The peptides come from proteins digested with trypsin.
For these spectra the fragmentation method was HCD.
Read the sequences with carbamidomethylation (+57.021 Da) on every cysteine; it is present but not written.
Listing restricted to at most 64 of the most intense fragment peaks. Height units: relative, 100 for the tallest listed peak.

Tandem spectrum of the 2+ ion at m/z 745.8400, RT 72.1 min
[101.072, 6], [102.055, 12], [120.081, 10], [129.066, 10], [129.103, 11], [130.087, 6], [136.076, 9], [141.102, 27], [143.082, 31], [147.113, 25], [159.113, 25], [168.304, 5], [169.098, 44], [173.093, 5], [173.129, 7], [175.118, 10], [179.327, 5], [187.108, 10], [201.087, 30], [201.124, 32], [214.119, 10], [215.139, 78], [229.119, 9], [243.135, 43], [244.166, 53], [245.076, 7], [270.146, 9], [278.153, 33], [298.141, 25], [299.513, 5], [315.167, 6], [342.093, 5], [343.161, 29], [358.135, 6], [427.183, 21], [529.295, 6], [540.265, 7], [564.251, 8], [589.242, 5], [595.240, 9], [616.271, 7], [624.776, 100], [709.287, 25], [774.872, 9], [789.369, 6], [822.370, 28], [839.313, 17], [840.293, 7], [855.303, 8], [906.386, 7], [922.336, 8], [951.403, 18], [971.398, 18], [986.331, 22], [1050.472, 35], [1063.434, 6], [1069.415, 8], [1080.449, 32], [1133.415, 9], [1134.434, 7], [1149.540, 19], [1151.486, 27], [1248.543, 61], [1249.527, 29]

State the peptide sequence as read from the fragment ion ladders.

Precursor m/z 745.8400 at 2+ works out to 1489.665 Da neutral mass.

y fragments, read from the C-terminus, starting with one water and one proton (19.018):
y1 147.113: +128.095 = K
y2 278.153: +131.040 = M
y? 595.240: +317.087 = residues left unassigned
y? 709.287: +114.047 = N
y? 822.370: +113.083 = L/I
y? 951.403: +129.033 = E
y? 1080.449: +129.046 = E
y? 1151.486: +71.037 = A
y? 1248.543: +97.057 = P
Between the last y ion and the whole peptide (MH+): 242.13 = a gap that could be E + L/I, or K + N

b series (read from the N-terminus; start 1.007, a proton):
b2 243.135: +242.128 = a gap that could be E + L/I, or K + N
b? 540.265: +297.130 = residues left unassigned

What the steps support is [242.128 Da]PAEELN[317.087 Da]MK; they leave the rest open. L stands for leucine or isoleucine, which have the same mass.

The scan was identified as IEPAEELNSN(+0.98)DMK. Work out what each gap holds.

242.128: IE, 242.127 by calculation
317.087: SN(+0.98)D, 317.086 by calculation
Calculated mass 1489.661 Da; observed 1489.665 Da.

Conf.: 95%
Close rivals: IEPAEELN(+0.98)SNDMK (prob. 5%)
Assigned peaks for the first candidate: y1 at 147.113, y2 at 278.153, y5 at 595.240, y6 at 709.287, y7 at 822.370, y8 at 951.403, y9 at 1080.449, y10 at 1151.486, y11 at 1248.543, y11++ at 624.776, b2 at 243.135, b5 at 540.265, y1-H2O at 129.103, y1-NH3 at 130.087, y9-NH3 at 1063.434, y11-NH3++ at 616.271, a2 at 215.139, internal-PA-CO at 141.102, internal-PA at 169.098, internal-AE-CO at 173.093, internal-AE at 201.087, internal-EPA at 298.141, internal-LNS at 315.167, internal-EPAE at 427.183, Imm-E at 102.055